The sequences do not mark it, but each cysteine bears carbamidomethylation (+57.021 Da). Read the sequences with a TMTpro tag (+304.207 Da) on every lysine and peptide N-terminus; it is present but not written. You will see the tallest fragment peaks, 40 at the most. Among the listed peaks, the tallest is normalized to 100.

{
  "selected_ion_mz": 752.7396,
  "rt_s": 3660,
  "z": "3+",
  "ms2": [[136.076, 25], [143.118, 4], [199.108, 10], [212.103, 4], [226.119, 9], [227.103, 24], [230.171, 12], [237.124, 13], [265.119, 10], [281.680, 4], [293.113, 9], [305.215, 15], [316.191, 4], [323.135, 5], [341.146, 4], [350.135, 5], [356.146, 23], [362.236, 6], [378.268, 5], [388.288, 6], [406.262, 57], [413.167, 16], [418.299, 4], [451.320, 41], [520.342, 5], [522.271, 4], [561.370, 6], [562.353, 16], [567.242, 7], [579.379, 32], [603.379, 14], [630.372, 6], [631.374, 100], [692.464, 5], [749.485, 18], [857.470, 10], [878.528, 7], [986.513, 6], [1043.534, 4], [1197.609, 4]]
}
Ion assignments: {"y1 +K": 451.32, "y2 +Q": 579.38, "y3 +I": 692.46, "y4 +G": 749.49, "y5 +E": 878.53, "b1 +T": 406.26, "b3 +PQ": 631.37, "b5 +PE": 857.47, "b6 +E": 986.51, "b7 +G": 1043.53, "y2-H2O": 561.37, "y2-NH3": 562.35, "y2-NH3++": 281.68, "b9-H2O": 1197.61, "a1": 378.27, "a3": 603.38, "PE-CO internal": 199.11, "PQ internal": 226.12, "PE internal": 227.10, "TY-CO internal": 237.12, "TY internal": 265.12, "YE internal": 293.11, "YEG internal": 350.14, "PEE internal": 356.15, "PEEG internal": 413.17, "imm. Y": 136.08, "cleaved tag": 305.22}
Match: TPQPEEGATYEGIQK
ID confidence: high, 99%
Other contenders: nothing close
PTMs: only the fixed ones; Elemental formula: C87[13C]14H160N20[15N]4O33; Theoretical neutral mass: 2255.1931 Da; Precursor mass error: +1.7 ppm; Bonds covered: 10 of 14; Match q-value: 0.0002; Precursor neutral mass: 2255.197 Da; Order taken from the database: P2-Q3, P4-E5, A8-Y10

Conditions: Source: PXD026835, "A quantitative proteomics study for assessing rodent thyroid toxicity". The sample originates from Rattus norvegicus. Sample conditions: strain: Wistar (RjHan:WI), male; material: liver; fraction: 1. The digesting enzyme was trypsin. Note that the data were acquired on Q Exactive HF with HCD fragmentation.